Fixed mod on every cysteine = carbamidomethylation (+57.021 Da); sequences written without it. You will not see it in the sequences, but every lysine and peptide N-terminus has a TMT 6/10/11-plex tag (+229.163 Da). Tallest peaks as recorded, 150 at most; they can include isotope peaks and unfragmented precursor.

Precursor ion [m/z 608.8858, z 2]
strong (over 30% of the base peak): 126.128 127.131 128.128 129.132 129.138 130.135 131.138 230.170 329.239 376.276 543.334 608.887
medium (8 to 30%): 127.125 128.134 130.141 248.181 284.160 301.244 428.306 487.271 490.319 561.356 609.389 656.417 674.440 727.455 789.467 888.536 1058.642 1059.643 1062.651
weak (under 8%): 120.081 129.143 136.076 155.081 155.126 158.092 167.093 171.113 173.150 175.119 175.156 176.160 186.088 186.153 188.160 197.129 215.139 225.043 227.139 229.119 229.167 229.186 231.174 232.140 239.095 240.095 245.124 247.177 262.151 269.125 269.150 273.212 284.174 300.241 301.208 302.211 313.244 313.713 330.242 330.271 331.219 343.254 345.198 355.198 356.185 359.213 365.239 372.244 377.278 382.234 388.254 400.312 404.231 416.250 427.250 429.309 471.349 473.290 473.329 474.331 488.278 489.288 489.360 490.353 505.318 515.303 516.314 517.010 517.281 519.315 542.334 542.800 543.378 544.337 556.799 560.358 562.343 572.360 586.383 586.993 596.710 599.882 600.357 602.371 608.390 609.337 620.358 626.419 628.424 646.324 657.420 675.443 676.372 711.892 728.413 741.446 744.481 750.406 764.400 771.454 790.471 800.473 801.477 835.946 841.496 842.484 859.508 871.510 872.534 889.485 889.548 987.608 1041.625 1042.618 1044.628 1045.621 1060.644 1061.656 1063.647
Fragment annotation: y1 +K = 376.276, y2 +N = 490.319, y3 +A = 561.356, y4 +L = 674.440, y5 +D = 789.467, y6 +V = 888.536, b1 +V = 329.239, b2 +V = 428.306, b3 +D = 543.334, b4 +L = 656.417, b5 +A = 727.455, b6 +N = 841.496, y2-NH3 = 473.290, y5-H2O = 771.454, y6-NH3 = 871.510, a1 = 301.244, a2 = 400.312, a4 = 628.424, p-H2O++ = 599.882, p++ = 608.887, internal AN-CO = 158.092, internal AN = 186.088, internal DL = 229.119, cleaved tag = 230.170, reporter = 126.128, reporter = 127.125, reporter = 127.131, reporter = 128.128, reporter = 128.134, reporter = 129.132, reporter = 129.138, reporter = 129.143, reporter = 130.135, reporter = 130.141, reporter = 131.138, cleaved tag isotope = 231.174, b1 isotope = 330.242, y1 isotope = 377.278, b2 isotope = 429.309, b3 isotope = 544.337, p++ isotope = 609.389, b4 isotope = 657.420, y4 isotope = 675.443, y5 isotope = 790.471
Sequences that fit:
- VVDLANK (prob. 99%)
Modifications: only the fixed ones
Chemical formula: C49[13C]8H99N11[15N]2O15
Calculated mass: 1215.7593 Da
Precursor error: -1.8 ppm
Intensity explained: 73%
Cleavages seen: 6 of 6
Source protein: Epithelial splicing regulatory protein 1 (ESRP1, Q6NXG1)
Residues: 37-43
Precursor neutral mass: 1215.757 Da
Stretches of unproven order: none

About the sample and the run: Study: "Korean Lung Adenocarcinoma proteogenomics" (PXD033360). The sample material stems from Homo sapiens. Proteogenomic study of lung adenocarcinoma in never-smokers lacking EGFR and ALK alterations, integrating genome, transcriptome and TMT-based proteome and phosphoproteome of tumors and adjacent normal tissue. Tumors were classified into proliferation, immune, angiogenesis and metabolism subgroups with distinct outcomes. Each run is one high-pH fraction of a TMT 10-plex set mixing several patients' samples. Sample details: material: lung tissue; clinical group: never-smoker lung adenocarcinoma without EGFR or ALK alteration; extract: tryptic peptides, high-pH reversed-phase fraction, global proteome; fraction: 12. enzyme=trypsin. Recorded with HCD fragmentation (instrument: Q Exactive).